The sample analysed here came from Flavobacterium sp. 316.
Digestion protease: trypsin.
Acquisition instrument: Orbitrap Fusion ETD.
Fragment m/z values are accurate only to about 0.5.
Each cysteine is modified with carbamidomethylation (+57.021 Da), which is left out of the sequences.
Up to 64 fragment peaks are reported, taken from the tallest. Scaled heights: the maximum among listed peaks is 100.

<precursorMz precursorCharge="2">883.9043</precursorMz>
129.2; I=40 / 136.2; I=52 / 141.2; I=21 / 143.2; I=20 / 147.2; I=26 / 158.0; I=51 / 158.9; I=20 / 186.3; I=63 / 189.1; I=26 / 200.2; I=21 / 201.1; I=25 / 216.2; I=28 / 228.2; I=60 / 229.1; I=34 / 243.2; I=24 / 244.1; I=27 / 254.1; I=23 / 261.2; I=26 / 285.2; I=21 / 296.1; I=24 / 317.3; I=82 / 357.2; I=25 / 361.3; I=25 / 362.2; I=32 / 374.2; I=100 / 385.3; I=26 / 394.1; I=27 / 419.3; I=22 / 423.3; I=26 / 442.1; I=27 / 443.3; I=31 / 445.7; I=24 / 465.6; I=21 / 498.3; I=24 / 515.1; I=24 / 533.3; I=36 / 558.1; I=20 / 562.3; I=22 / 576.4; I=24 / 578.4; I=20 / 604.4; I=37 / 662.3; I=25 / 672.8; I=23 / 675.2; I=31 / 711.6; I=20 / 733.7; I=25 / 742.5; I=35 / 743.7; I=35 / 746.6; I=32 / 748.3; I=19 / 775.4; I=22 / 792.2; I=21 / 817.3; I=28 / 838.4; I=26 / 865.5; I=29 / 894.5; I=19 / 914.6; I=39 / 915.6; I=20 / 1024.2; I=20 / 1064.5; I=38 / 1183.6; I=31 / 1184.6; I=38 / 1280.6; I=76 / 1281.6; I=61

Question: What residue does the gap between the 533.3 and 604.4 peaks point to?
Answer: gap=71.1; residue=alanine (A); residue mass=71.0

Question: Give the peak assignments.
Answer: y(1) at 147.2, y(5) at 533.3, y(6) at 604.4, y(7) at 675.2, y(8) at 838.4, y(11) at 1183.6, y(12) at 1280.6, b(2) at 186.3, b(3) at 317.3, b(4) at 374.2, y(1)-H2O at 129.2, y(2)-H2O at 200.2, y(2)-NH3 at 201.1, b(4)-NH3 at 357.2, imm. Y at 136.2, y(12) isotope at 1281.6

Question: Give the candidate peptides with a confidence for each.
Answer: NAMGIPSEEYAASNNAK - 99%

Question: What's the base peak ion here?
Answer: m/z 374.2 represents b(4), namely the first 4 residues (NAMG), charge 1+.

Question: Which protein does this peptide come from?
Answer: Uncharacterized conserved protein, DUF2141 family (SAMN02927916_2939, A0ABY0LV36, Flavobacterium anhuiense), residues 94 to 110 (not unique: other genes encoding it, 1).